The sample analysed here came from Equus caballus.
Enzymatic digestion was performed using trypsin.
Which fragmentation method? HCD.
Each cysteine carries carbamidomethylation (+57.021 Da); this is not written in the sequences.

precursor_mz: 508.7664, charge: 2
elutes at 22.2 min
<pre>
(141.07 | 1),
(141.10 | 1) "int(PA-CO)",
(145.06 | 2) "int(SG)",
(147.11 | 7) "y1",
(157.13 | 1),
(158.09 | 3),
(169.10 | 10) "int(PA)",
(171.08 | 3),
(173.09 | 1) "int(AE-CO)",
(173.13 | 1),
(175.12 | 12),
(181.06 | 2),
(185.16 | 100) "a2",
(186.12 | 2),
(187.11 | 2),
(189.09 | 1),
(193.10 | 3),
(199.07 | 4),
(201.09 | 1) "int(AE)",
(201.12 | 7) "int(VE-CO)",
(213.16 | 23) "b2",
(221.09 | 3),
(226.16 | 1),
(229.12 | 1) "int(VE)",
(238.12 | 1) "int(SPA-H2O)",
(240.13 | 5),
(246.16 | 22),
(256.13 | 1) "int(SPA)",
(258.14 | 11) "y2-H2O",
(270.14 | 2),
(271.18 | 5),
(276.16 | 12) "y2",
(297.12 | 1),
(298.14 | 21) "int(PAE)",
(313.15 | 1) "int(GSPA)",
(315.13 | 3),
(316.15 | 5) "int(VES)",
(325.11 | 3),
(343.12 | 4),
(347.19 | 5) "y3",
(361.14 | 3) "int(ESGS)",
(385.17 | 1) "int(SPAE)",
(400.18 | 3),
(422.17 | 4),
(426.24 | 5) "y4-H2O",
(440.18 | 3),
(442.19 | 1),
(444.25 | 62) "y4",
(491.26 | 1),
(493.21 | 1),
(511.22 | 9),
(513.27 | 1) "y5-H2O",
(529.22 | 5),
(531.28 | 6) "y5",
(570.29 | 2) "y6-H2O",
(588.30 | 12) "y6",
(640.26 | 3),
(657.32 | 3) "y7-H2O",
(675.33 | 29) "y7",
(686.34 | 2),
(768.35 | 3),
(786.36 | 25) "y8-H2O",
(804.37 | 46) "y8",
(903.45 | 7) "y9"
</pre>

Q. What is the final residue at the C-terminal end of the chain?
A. Lysine, written K.

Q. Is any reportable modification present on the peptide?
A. None.

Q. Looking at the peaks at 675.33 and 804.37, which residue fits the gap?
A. They sit 129.04 apart, and that matches glutamate (E) (residue mass 129.04).

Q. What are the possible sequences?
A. LVESGSPAEK - 99%

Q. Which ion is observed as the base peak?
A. It is a2 at m/z 185.16: the first 2 residues (LV), charge 1+, minus CO.

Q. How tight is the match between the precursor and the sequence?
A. Calculation gives m/z 508.7666, hence an error of -0.3 ppm.

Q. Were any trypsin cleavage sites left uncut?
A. Missed cleavages: none.

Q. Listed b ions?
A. b2.